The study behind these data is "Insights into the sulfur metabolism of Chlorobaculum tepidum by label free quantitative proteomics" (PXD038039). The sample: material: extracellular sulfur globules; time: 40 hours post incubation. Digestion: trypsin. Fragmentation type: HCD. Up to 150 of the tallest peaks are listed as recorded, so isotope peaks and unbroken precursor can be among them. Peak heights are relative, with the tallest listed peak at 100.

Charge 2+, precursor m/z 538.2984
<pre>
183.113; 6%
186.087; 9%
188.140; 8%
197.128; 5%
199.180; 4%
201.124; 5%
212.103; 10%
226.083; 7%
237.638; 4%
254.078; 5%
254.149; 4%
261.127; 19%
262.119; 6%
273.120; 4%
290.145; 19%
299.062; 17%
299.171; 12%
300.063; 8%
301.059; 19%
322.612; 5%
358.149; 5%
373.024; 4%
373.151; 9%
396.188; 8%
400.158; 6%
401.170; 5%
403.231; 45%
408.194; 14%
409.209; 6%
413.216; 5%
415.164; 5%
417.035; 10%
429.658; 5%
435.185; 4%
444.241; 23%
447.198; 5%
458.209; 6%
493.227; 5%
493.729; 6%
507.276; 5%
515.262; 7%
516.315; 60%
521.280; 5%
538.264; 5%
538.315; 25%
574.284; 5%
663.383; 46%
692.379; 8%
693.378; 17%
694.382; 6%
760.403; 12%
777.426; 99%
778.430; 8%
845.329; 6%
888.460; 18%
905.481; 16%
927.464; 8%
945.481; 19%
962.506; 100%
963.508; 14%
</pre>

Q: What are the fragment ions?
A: 290.145 (y2), 403.231 (y3), 516.315 (y4), 663.383 (y5), 777.426 (y6), 905.481 (y7), 962.506 (y8), 299.171 (b3), 413.216 (b4), 273.120 (y2-NH3), 760.403 (y6-NH3), 888.460 (y7-NH3), 444.241 (y7-H2O++), 945.481 (y8-NH3), 396.188 (b4-NH3), 186.087 (int. GQ), 262.119 (int. NF), 447.198 (int. GQNF), 778.430 (y6 13C), 963.508 (y8 13C)

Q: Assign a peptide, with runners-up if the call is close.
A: LGQNFLLDR
Certainty: high
Alternative assignments: n/a

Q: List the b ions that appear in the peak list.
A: b3 and b4.

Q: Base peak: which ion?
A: Assignment for m/z 962.506: y8, i.e. the last 8 residues (GQNFLLDR), charge 1+.

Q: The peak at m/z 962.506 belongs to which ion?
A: The peak at m/z 962.506 belongs to y8, i.e. the last 8 residues (GQNFLLDR), charge 1+.